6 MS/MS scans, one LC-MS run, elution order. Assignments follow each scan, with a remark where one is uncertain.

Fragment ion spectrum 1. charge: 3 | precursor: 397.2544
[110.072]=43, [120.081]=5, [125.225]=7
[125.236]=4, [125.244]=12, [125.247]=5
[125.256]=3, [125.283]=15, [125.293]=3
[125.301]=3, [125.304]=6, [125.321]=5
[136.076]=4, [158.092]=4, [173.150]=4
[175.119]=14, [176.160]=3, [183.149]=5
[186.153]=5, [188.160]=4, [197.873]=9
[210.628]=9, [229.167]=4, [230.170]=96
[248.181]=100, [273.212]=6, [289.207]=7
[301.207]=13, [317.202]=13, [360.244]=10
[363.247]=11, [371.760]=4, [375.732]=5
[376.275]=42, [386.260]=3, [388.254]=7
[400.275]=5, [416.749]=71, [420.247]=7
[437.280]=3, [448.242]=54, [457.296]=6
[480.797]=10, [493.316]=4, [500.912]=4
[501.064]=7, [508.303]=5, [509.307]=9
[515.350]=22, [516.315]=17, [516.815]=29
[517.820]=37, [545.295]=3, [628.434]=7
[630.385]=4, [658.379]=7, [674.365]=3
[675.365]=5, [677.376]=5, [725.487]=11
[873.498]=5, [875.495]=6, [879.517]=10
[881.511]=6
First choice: (tmt)-SMPLVGK(tmt)
Est. probability: 40%
Measured neutral mass: 1188.741 Da
Peak annotations:
whole tag 230.170
a1 289.207
b1 317.202
y1 376.275
a2 420.247
b2 448.242
b3 545.295
a4 630.385
b4 658.379

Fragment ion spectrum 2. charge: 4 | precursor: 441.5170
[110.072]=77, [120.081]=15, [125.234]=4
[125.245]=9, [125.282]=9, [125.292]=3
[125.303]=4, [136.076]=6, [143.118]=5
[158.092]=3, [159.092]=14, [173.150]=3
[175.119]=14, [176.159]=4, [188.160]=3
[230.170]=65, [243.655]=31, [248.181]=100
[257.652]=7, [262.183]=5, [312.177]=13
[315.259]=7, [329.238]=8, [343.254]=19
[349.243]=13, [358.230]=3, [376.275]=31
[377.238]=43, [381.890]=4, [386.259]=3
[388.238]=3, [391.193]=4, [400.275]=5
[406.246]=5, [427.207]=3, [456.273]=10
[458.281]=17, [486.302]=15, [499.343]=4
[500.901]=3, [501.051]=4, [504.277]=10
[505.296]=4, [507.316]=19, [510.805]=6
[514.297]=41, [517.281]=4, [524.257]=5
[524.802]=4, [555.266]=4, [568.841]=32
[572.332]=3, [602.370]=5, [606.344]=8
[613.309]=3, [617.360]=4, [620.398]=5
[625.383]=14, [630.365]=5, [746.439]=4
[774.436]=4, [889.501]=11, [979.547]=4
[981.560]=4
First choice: no reliable match
Measured neutral mass: 1762.039 Da

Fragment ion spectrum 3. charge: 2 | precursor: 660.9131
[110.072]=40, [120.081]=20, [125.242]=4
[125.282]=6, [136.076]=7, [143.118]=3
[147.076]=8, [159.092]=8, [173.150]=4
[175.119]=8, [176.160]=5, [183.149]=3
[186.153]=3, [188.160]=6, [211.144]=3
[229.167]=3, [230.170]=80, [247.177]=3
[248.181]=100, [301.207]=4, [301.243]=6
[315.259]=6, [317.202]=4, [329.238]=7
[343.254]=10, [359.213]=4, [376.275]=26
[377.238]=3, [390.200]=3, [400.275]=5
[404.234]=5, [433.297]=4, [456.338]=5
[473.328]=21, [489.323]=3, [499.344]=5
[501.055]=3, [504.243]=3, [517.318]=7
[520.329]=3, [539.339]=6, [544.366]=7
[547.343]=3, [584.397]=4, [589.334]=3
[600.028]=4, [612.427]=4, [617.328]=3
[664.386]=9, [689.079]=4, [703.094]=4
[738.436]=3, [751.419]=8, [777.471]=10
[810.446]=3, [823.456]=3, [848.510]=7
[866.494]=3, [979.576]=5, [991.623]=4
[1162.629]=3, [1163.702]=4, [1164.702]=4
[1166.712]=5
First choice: (tmt)-SSLFLAPK(tmt)
Est. probability: 90%
Theoretical neutral mass: 1319.8219 Da; Bonds covered: 7 of 7; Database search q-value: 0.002; Measured neutral mass: 1319.812 Da
Peak annotations:
F immonium 120.081
whole tag 230.170
b1 317.202
y1 376.275
b2 404.234
y2 473.328
a3 489.323
b3 517.318
y3 544.366
b4 664.386
b5 777.471
b6 848.510

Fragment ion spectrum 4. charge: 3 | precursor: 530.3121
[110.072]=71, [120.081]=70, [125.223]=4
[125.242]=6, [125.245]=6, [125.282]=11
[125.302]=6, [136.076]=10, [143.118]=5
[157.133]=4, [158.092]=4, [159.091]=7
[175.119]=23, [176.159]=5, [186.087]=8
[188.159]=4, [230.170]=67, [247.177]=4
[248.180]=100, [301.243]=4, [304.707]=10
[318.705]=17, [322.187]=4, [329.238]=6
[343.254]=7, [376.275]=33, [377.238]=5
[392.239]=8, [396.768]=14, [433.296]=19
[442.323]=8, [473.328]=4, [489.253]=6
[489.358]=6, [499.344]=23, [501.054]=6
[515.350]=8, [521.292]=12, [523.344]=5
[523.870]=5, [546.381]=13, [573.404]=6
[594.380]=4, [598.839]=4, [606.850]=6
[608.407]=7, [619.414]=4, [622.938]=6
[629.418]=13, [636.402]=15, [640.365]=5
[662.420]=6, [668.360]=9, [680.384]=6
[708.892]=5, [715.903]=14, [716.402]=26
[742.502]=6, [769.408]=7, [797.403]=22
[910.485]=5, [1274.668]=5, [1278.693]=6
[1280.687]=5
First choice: (tmt)-FGSFEIFK(tmt)R
Est. probability: 85%
Theoretical neutral mass: 1587.9179 Da; Bonds covered: 6 of 8; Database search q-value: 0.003; Species: Gadus morhua; Measured neutral mass: 1587.914 Da
Peak annotations:
F immonium 120.081
y1-NH3 158.092
y1 175.119
whole tag 230.170
b1 377.238
y4^2 396.768
y2-NH3 515.350
b3 521.292
y8^2 606.850
a4 640.365
y3-NH3 662.420
b4 668.360
a5 769.408
b5 797.403
b6 910.485

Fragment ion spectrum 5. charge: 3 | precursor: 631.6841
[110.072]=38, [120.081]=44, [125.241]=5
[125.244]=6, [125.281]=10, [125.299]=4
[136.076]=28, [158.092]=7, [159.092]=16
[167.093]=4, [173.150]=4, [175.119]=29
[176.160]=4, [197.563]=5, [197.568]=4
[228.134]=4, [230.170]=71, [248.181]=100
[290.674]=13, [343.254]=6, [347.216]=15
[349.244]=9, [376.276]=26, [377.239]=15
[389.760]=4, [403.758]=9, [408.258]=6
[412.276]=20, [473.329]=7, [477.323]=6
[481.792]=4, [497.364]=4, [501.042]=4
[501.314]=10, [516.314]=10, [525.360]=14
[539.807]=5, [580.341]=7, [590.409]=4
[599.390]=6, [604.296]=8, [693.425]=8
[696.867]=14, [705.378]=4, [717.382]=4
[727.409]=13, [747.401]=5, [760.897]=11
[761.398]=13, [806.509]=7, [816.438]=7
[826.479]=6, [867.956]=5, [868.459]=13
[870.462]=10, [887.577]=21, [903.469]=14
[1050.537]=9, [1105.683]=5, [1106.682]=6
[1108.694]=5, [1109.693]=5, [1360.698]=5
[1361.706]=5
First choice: (tmt)-FRPNVFSWEQVVR
Est. probability: 98%
Theoretical neutral mass: 1892.0260 Da; Bonds covered: 8 of 12; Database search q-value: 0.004; Measured neutral mass: 1892.030 Da
Peak annotations:
F immonium 120.081
y1-NH3 158.092
W immonium 159.092
y1 175.119
whole tag 230.170
a1 349.244
b1 377.239
y4 501.314
b2-NH3 516.314
b9^2 696.867
b4-NH3 727.409
b10^2 760.897
b10^2 isotope 761.398
y6 816.438
b5-NH3 826.479
y7 903.469
y8 1050.537
y11 1360.698
y11 isotope 1361.706

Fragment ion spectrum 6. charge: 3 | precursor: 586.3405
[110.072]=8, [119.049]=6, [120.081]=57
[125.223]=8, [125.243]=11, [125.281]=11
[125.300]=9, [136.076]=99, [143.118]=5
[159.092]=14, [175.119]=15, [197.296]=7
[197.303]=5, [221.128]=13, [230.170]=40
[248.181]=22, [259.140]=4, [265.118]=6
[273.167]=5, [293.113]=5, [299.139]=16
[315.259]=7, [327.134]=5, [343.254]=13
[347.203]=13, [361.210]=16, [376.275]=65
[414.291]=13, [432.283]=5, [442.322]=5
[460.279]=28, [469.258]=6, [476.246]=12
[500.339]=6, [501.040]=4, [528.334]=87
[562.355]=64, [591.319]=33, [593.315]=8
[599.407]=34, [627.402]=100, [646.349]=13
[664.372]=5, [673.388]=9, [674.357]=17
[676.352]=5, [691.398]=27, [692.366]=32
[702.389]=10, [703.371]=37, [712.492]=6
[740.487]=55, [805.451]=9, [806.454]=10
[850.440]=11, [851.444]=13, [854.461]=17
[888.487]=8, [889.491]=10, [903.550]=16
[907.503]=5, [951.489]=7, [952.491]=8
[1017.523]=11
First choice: (tmt)-IANVIYYEWK(tmt)
Est. probability: 99%
Theoretical neutral mass: 1755.9965 Da; Bonds covered: 9 of 9; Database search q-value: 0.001; Species: Gadus morhua; Measured neutral mass: 1756.000 Da
Peak annotations:
Y immonium 136.076
W immonium 159.092
whole tag 230.170
internal YE-CO 265.118
y2-NH3^2 273.167
internal YE 293.113
internal YY-CO 299.139
a1 315.259
internal YY 327.134
b1 343.254
y1 376.275
b2 414.291
a3 500.339
b3 528.334
y2 562.355
a4 599.407
b4 627.402
y3-H2O 673.388
y3 691.398
a5 712.492
b5 740.487
y4 854.461
b6 903.550
y5 1017.523
Apparently also in the isolation window: (tmt)-MVMTLTFGGIQATR/3 at m/z 585.65, with y1 175.119, y3 347.203, b2 460.279, b3 591.319, b4 692.366, y7 702.389, b5 805.451

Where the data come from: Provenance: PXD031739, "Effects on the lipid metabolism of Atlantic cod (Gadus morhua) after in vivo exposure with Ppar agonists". The sample was taken from Gadus morhua. Conditions of this sample: material: liver. Digestion: trypsin. The peptide ions were fragmented by HCD; the mass spectrometer was Q Exactive.